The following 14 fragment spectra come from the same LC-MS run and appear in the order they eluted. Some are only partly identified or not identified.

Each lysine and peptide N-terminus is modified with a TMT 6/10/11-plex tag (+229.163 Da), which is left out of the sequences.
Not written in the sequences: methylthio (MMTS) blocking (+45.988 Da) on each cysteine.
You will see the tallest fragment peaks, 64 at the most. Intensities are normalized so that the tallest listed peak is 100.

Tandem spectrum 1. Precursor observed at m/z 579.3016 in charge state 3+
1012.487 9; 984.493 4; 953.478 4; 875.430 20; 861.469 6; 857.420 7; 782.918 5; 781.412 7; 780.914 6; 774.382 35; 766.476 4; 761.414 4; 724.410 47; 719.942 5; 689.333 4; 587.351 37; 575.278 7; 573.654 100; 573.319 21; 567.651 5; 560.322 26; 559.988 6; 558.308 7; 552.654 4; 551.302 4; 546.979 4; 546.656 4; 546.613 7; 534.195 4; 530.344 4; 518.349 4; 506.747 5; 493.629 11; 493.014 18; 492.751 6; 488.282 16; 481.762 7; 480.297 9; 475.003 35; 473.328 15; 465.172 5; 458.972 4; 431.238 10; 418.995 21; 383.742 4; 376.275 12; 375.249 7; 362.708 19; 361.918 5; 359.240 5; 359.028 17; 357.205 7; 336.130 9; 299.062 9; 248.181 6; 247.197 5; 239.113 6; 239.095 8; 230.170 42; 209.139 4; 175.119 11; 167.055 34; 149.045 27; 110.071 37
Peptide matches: {"S(-h2o)TSATDTHHVELAR": 0.35, "STS(-h2o)ATDTHHVELAR": 0.30, "ST(-h2o)SATDTHHVELAR": 0.15, "STSAT(-h2o)DTHHVELAR": 0.05}
Fragment assignments under the best match: 110.07 is immonium H, 175.12 is y1, 230.17 is tag ion, 359.24 is y3, 362.71 is y6(2+), 431.24 is y7(2+), 481.76 is y8(2+), 488.28 is y4, 506.75 is b8(2+), 558.31 is b4, 575.28 is b9(2+), 587.35 is y5, 689.33 is b11(2+), 724.41 is y6, 774.38 is b6, 857.42 is b7-H2O, 861.47 is y7, 875.43 is b7, 984.49 is a8, 1012.49 is b8

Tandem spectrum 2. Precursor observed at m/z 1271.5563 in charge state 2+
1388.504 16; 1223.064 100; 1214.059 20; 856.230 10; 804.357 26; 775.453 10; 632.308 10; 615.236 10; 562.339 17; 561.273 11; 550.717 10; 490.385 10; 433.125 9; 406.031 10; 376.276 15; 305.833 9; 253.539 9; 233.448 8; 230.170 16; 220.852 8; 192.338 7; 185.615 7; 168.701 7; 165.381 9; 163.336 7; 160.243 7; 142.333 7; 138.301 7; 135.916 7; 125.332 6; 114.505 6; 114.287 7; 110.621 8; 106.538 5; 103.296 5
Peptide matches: {"DSEAGDGGS(ph)EHGTEEAAAGEK": 0.55, "DSEAGDGGSEHGT(ph)EEAAAGEK": 0.35}
Fragment assignments under the best match: 230.17 is tag ion, 376.28 is y1, 561.27 is b3, 562.34 is y3, 632.31 is b4, 775.45 is y6, 804.36 is b6

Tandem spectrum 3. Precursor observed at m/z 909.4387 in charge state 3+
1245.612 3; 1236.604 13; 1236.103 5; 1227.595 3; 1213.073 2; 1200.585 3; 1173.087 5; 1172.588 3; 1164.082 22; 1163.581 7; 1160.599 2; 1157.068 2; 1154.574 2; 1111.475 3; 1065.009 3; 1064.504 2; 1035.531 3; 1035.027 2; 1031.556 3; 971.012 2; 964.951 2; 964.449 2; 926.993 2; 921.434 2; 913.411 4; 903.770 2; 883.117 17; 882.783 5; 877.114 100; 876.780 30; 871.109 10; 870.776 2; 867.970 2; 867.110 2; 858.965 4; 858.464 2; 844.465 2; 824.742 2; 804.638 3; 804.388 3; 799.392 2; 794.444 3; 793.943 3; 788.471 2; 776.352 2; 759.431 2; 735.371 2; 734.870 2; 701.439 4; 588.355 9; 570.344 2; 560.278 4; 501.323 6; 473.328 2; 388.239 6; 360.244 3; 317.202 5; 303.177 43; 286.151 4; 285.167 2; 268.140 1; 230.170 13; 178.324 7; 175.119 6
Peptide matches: {"SALSISGGEEKS(ph)EHSEAADQR": 0.99}
Elemental formula: C103[13C]8H183N30[15N]2O45P; Explained intensity: 48%; Bonds covered: 14 of 20; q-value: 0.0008
Fragment assignments: 175.12 is y1, 230.17 is tag ion, 285.17 is y2-H2O, 286.15 is y2-NH3, 303.18 is y2, 317.20 is b1, 360.24 is a2, 388.24 is b2, 473.33 is a3, 501.32 is b3, 560.28 is y5, 570.34 is b4-H2O, 588.36 is b4, 701.44 is b5, 734.87 is y11-H3PO4(2+), 735.37 is y11-H3PO4(2+) iso1, 759.43 is b11(2+), 776.35 is y7, 788.47 is b6, 793.94 is b12-H3PO4(2+), 794.44 is b12-H3PO4(2+) iso1, 799.39 is y12-H3PO4(2+), 858.46 is b13-H3PO4(2+), 858.97 is b13-H3PO4(2+) iso1, 876.78 is prec-H3PO4(3+), 903.77 is prec-NH3(3+), 913.41 is y8, 926.99 is b14-H3PO4(2+), 964.45 is y16-H3PO4(2+), 964.95 is y16-H3PO4(2+) iso1, 1031.56 is b9, 1035.03 is b16-H3PO4(2+), 1035.53 is b16-H3PO4(2+) iso1, 1064.50 is y18-H3PO4(2+), 1065.01 is y18-H3PO4(2+) iso1, 1111.48 is y10-H3PO4, 1160.60 is b10, 1163.58 is b19-H3PO4(2+)

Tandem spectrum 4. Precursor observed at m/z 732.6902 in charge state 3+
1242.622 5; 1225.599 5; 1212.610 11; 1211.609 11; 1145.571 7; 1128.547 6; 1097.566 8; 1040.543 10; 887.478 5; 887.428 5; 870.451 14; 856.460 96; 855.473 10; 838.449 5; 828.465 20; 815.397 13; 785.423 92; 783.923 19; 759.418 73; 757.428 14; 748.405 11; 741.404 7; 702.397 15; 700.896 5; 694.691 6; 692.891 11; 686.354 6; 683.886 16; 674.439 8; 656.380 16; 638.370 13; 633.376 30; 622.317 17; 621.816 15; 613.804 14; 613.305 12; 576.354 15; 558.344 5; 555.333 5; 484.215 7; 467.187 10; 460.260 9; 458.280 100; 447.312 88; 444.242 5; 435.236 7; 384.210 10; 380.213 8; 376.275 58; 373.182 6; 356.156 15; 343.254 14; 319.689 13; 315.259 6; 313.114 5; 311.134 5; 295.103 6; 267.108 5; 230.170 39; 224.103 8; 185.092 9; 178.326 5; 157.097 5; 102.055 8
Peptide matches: {"LDPTQ(deam)APSGNQGS(ph)GEAK": 0.90}
Elemental formula: C83[13C]8H149N22[15N]2O36P; Explained intensity: 77%; Bonds covered: 13 of 16
Fragment assignments: 102.06 is immonium E, 157.10 is internal PS-CO, 185.09 is internal PS, 230.17 is tag ion, 315.26 is a1, 343.25 is b1, 356.16 is internal PSGN, 376.28 is y1, 380.21 is y6-H3PO4(2+), 444.24 is y7-H3PO4(2+), 447.31 is y2, 458.28 is b2, 484.22 is internal PSGNQ, 555.33 is b3, 558.34 is y3-H2O, 576.35 is y3, 621.82 is y11-H3PO4(2+), 622.32 is y11-H3PO4(2+) iso1, 633.38 is y4, 638.37 is b4-H2O, 656.38 is b4, 702.40 is y5-H3PO4, 757.43 is a5, 759.42 is y6-H3PO4, 785.42 is b5, 828.47 is a6, 838.45 is b6-H2O, 856.46 is b6, 887.48 is y7-H3PO4, 1040.54 is b8, 1097.57 is b9, 1145.57 is y10-H3PO4, 1211.61 is b10, 1212.61 is b10 iso1, 1242.62 is y11-H3PO4

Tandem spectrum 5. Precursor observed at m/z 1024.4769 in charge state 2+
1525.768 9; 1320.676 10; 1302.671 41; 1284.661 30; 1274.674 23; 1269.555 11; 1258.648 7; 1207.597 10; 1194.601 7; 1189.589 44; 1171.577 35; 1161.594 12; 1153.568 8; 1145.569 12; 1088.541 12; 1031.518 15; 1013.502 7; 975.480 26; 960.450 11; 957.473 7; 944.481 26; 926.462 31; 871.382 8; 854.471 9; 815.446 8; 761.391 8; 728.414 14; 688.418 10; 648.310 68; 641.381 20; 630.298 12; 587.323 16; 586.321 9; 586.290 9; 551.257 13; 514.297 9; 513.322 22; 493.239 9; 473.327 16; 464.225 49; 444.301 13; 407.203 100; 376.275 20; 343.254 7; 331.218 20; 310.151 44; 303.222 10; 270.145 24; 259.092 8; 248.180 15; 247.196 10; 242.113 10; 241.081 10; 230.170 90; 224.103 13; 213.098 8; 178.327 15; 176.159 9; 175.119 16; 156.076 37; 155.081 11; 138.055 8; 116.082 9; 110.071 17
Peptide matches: {"TLS(ph)QSSESGTLPSGPPGH": 0.75, "TLSQS(ph)SESGTLPSGPPGH": 0.15, "TLSQSS(ph)ESGTLPSGPPGH": 0.05}
Fragment assignments under the best match: 110.07 is immonium H, 155.08 is internal GP, 156.08 is y1, 213.10 is y2, 224.10 is internal PSG-H2O, 230.17 is tag ion, 242.11 is internal PSG, 303.22 is a1, 310.15 is y3, 331.22 is b1, 407.20 is y4, 444.30 is b2, 464.23 is y5, 493.24 is internal PSGPPG, 513.32 is b3-H3PO4, 551.26 is y6, 630.30 is y7-H2O, 641.38 is b4-H3PO4, 648.31 is y7, 728.41 is b5-H3PO4, 761.39 is y8, 815.45 is b6-H3PO4, 944.48 is b7-H3PO4, 1031.52 is b8-H3PO4, 1088.54 is b9-H3PO4, 1189.59 is b10-H3PO4, 1269.56 is b10-H2O, 1302.67 is b11-H3PO4

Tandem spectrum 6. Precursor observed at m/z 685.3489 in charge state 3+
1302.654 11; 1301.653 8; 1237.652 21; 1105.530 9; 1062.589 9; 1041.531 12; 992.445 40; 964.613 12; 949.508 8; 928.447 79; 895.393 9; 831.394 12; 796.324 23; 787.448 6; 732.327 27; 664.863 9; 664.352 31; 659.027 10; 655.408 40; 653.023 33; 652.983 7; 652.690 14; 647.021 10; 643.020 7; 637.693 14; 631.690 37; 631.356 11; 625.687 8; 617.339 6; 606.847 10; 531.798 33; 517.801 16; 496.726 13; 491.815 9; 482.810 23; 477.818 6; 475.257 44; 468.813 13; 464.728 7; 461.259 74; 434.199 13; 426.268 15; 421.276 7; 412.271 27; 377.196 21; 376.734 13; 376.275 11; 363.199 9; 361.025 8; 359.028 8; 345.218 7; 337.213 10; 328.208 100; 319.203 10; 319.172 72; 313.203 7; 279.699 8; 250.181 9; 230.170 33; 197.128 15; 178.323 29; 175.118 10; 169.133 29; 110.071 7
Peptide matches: {"IRSS(ph)PVLPVGSAM(ox)N(deam)GSR": 0.70}
Fragment assignments: 169.13 is internal PV-CO, 175.12 is y1, 197.13 is internal PV, 230.17 is tag ion, 250.18 is b2(2+), 319.17 is y3, 328.21 is b4-H3PO4(2+), 376.73 is b5-H3PO4(2+), 377.20 is b4(2+), 426.27 is b6-H3PO4(2+), 434.20 is y4, 464.73 is y10-CH4SO(2+), 475.26 is b6(2+), 482.81 is b7-H3PO4(2+), 496.73 is y10(2+), 531.80 is b7(2+), 652.69 is prec-H3PO4(3+), 655.41 is b4-H3PO4, 732.33 is y8-CH4SO, 796.32 is y8, 831.39 is y9-CH4SO, 895.39 is y9, 928.45 is y10-CH4SO, 949.51 is b6, 964.61 is b7-H3PO4, 992.45 is y10, 1041.53 is y11-CH4SO, 1062.59 is b7, 1105.53 is y11, 1237.65 is y13-CH4SO, 1301.65 is y13, 1302.65 is y13 iso1

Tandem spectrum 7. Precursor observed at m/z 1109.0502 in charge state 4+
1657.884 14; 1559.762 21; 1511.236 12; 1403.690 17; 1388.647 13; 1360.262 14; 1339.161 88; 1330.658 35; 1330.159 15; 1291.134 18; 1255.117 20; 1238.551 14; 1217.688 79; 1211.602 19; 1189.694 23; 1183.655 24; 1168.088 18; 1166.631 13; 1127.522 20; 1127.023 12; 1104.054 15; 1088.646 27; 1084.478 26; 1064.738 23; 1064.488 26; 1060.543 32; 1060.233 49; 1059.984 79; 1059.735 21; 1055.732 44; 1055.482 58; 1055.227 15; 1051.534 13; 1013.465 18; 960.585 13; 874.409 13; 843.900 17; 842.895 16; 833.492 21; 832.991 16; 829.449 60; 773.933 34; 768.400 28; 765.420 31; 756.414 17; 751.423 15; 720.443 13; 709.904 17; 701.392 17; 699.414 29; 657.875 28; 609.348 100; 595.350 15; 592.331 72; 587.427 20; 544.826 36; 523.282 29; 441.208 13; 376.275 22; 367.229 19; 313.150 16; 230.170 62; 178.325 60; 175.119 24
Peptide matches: {"KANSTQEPSQQPASSGASPLSASEGPES(ph)PGSSRPSVAGLR with an M+1 precursor": 0.85}
Elemental formula: C175[13C]8H302N53[15N]2O70P; Explained intensity: 52%; Bonds covered: 11 of 39
Fragment assignments: 175.12 is y1, 230.17 is tag ion, 313.15 is internal PSQ, 441.21 is internal PSQQ, 544.83 is b6(2+), 587.43 is b1, 592.33 is y12(2+), 609.35 is b7(2+), 657.88 is b8(2+), 699.41 is y7, 701.39 is b9(2+), 756.41 is b10-H2O(2+), 765.42 is b10(2+), 768.40 is y16-H3PO4(2+), 829.45 is b11(2+), 960.59 is b5, 1060.54 is y22-H3PO4(2+), 1088.65 is b6, 1104.05 is y23-H3PO4(2+), 1166.63 is y12-NH3, 1168.09 is y25-H3PO4(2+), 1183.66 is y12, 1189.69 is a7, 1211.60 is y26-H3PO4(2+), 1217.69 is b7, 1255.12 is y27-H3PO4(2+), 1339.16 is y29-H3PO4(2+), 1657.88 is b11

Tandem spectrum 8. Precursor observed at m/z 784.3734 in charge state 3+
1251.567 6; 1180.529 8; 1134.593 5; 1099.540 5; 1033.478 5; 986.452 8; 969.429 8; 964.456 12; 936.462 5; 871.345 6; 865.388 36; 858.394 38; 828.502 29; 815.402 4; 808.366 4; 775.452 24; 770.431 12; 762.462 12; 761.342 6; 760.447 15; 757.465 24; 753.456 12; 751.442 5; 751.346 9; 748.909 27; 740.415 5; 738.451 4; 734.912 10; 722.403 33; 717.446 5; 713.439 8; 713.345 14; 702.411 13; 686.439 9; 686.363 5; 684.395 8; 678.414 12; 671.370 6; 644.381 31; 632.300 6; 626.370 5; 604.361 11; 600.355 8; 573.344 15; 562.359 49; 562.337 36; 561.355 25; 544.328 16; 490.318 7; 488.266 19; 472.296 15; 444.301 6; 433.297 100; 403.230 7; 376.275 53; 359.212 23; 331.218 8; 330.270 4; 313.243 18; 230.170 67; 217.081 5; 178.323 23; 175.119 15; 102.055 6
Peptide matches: {"YENDGGVSEAIQPENDIDR with an M+1 precursor": 0.98}
Elemental formula: C95[13C]4H153N26[15N]O39; Explained intensity: 24%; Bonds covered: 12 of 18; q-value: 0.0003
Fragment assignments: 102.06 is immonium E, 175.12 is y1, 230.17 is tag ion, 403.23 is y3, 632.30 is y5, 751.35 is b4, 761.34 is y6, 808.37 is b5, 858.39 is y7, 865.39 is b6, 936.46 is a7, 964.46 is b7, 969.43 is y8-NH3, 986.45 is y8, 1033.48 is b8-H2O, 1099.54 is y9, 1180.53 is b9, 1251.57 is b10

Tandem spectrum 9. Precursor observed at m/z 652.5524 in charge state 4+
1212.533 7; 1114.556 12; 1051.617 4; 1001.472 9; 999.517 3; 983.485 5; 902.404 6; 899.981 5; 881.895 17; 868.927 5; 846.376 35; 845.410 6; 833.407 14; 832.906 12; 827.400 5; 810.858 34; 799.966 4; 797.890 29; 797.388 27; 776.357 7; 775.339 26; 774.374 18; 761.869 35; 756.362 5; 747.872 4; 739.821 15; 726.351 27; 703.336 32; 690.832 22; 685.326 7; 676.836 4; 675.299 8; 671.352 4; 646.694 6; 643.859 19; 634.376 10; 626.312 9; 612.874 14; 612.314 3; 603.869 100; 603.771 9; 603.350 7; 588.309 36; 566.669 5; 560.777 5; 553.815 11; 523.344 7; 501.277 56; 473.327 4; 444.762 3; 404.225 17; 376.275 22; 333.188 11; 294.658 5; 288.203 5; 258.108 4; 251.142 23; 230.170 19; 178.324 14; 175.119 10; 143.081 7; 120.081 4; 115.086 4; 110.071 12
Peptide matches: {"SEQSN(deam)GS(ph)VLHEAAAAAADSPAGTR": 0.85}
Elemental formula: C100[13C]4H169N31[15N]O44P; Explained intensity: 69%; Bonds covered: 15 of 23
Fragment assignments: 110.07 is immonium H, 115.09 is internal AA-CO, 143.08 is internal AA, 175.12 is y1, 230.17 is tag ion, 251.14 is y5(2+), 258.11 is internal EQ, 294.66 is y6(2+), 333.19 is y3, 404.23 is y4, 501.28 is y5, 588.31 is y6, 626.31 is b10-H3PO4(2+), 675.30 is b10(2+), 685.33 is y7-H2O, 690.83 is b11-H3PO4(2+), 703.34 is y7, 726.35 is b12-H3PO4(2+), 739.82 is b11(2+), 756.36 is y8-H2O, 761.87 is b13-H3PO4(2+), 774.37 is y8, 775.34 is b12(2+), 776.36 is b5, 797.39 is b14-H3PO4(2+), 797.89 is b14-H3PO4(2+) iso1, 810.86 is b13(2+), 827.40 is y9-H2O, 832.91 is b15-H3PO4(2+), 833.41 is b15-H3PO4(2+) iso1, 845.41 is y9, 846.38 is b14(2+), 881.90 is b15(2+), 902.40 is b7-H3PO4, 1001.47 is b8-H3PO4, 1114.56 is b9-H3PO4, 1212.53 is b9

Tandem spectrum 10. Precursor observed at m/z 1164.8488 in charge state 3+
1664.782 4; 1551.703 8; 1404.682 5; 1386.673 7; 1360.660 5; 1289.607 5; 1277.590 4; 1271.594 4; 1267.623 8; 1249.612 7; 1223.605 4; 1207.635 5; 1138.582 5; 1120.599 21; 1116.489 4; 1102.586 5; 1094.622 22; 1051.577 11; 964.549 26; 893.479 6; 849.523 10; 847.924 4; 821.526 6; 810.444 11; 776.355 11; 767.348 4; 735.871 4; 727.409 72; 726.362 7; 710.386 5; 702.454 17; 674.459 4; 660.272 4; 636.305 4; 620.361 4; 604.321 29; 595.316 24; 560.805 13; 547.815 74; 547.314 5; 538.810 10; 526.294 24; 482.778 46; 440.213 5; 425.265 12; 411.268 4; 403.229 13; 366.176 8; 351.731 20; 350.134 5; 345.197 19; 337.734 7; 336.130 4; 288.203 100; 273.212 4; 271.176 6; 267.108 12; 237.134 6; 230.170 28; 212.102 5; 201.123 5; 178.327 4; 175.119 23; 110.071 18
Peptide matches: {"DKFDSCS(ph)FDLEVHESTGTT(ph)PNIDIR with an M+2 precursor": 0.30, "DKFDSCSFDLEVHES(ph)TGTT(ph)PNIDIR with an M+2 precursor": 0.30, "DKFDSCSFDLEVHEST(ph)GTT(ph)PNIDIR with an M+2 precursor": 0.15, "DKFDSCSFDLEVHESTGT(ph)T(ph)PNIDIR with an M+2 precursor": 0.10}
Fragment assignments under the best match: 110.07 is immonium H, 175.12 is y1, 212.10 is internal PN, 230.17 is tag ion, 237.13 is internal VH, 267.11 is internal HE, 271.18 is y2-NH3, 288.20 is y2, 345.20 is b1, 350.13 is internal FDS, 351.73 is b2(2+), 366.18 is internal EVH, 403.23 is y3, 425.27 is b3(2+), 440.21 is internal PNID, 482.78 is b4(2+), 526.29 is b5(2+), 620.36 is internal KFD, 674.46 is a2, 702.45 is b2, 710.39 is y6-NH3, 727.41 is y6, 810.44 is y7-H3PO4, 821.53 is a3, 849.52 is b3, 964.55 is b4, 1051.58 is b5

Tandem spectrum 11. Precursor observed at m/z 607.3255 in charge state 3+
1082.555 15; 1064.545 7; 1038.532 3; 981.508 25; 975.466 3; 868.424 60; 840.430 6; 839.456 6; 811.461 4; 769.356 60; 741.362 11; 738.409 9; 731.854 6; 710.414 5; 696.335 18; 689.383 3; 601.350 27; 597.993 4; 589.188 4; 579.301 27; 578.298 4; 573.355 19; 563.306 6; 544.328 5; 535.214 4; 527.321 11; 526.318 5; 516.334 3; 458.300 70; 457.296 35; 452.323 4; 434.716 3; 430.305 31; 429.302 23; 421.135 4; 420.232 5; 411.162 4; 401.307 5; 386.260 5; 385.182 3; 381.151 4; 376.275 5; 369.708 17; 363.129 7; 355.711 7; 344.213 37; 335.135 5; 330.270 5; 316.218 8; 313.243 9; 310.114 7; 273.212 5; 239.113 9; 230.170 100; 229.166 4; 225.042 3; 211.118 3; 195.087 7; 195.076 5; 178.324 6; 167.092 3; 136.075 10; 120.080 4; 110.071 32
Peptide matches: none found

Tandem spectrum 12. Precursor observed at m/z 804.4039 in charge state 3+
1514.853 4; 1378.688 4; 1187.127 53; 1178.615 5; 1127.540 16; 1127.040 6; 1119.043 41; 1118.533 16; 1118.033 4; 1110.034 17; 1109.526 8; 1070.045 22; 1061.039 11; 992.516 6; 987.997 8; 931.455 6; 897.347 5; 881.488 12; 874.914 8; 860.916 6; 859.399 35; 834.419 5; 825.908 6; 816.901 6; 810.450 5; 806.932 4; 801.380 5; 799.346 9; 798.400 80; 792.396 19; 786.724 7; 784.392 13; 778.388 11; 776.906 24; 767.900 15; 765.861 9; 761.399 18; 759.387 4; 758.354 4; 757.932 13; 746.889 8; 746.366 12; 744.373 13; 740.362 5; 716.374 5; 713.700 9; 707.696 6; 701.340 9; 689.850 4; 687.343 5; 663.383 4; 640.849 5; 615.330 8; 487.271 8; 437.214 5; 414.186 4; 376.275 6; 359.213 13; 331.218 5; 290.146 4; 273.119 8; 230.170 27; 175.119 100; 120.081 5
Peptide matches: no peptide assigned

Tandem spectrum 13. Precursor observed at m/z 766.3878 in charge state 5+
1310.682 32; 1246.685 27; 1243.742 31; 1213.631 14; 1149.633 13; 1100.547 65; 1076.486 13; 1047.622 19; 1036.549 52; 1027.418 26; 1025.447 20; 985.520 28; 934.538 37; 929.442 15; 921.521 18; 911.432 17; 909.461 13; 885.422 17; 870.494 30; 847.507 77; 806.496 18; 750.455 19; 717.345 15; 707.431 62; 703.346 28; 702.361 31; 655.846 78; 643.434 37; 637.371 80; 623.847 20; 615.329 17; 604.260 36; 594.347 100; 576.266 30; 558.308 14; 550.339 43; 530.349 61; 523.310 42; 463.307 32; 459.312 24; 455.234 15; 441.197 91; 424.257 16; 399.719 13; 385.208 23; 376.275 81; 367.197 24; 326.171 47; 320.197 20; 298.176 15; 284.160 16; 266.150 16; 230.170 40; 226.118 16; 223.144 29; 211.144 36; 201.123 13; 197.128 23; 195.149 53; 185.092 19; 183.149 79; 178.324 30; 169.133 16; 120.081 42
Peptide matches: {"SNTTS(ph)PQPQTDTFSLADVPSVTPVLSPLSSSK with an M+1 precursor": 0.40, "SNTTS(ph)PQPQ(deam)TDTFSLADVPSVTPVLSPLSSSK": 0.20, "SNT(ph)TSPQPQTDTFSLADVPSVTPVLSPLSSSK with an M+1 precursor": 0.10, "SNTT(ph)SPQPQTDTFSLADVPSVTPVLSPLSSSK with an M+1 precursor": 0.10}
Fragment assignments under the best match: 120.08 is immonium F, 230.17 is tag ion, 266.15 is internal VPS-H2O, 284.16 is internal VPS, 298.18 is internal VTP, 376.28 is y1, 385.21 is internal PSVT, 424.26 is y6(2+), 463.31 is y2, 550.34 is y3, 615.33 is b4-H2O, 637.37 is y4, 702.36 is b5-H3PO4, 750.46 is y5, 847.51 is y6, 921.52 is y16(2+), 934.54 is y7, 1025.45 is b7, 1047.62 is y8, 1243.74 is y10

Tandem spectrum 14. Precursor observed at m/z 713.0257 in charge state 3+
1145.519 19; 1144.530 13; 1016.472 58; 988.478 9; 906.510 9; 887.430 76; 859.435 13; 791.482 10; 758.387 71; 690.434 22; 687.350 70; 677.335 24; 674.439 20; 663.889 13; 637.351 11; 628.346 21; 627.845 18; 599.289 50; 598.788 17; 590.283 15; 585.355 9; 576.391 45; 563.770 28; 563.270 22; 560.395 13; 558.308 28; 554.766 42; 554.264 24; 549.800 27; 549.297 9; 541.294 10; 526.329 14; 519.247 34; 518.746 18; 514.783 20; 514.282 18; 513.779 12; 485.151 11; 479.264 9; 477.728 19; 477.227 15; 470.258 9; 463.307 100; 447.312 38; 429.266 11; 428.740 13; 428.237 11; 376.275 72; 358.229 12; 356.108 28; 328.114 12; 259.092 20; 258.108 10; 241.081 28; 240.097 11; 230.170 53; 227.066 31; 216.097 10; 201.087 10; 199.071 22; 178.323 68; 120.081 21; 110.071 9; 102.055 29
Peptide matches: {"QAEEAEEQSN(deam)TNLSK": 0.85, "QAEEAEEQ(deam)SNTNLSK": 0.10, "QAEEAEEQSNTNLSK with an M+1 precursor": 0.05}
Elemental formula: C82[13C]8H147N21[15N]2O36; Explained intensity: 43%; Bonds covered: 14 of 14
Fragment assignments under the best match: 102.06 is immonium E, 230.17 is tag ion, 358.23 is b1, 376.28 is y1, 429.27 is b2, 463.31 is y2, 558.31 is b3, 576.39 is y3, 687.35 is b4, 690.43 is y4, 758.39 is b5, 791.48 is y5, 859.44 is a6, 887.43 is b6, 906.51 is y6, 988.48 is a7, 1016.47 is b7, 1144.53 is b8

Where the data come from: Sampled organism(s): Mus musculus. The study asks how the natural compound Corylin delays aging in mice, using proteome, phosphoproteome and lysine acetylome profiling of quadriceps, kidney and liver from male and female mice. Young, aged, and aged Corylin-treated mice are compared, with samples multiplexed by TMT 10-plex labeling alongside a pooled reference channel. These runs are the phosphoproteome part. Tissue proteins extracted, trypsin digested, TMT 10-plex labeled and pooled; acetyl-lysine immunoaffinity enrichment, then TiO2 phosphopeptide enrichment of flow-through; 2D nanoLC-MS/MS on Dionex UltiMate 3000 with Orbitrap Fusion Lumos, MS2 quantification. Recorded for this sample: strain: C57BL/6J; material: quadriceps muscle; extract: TiO2 phosphopeptide enrichment (acetyl-lysine flow-through); sex: female; mixed groups: young, aged, aged + Corylin, pooled reference. Protease for the digest: trypsin. Acquisition instrument: Orbitrap Fusion Lumos.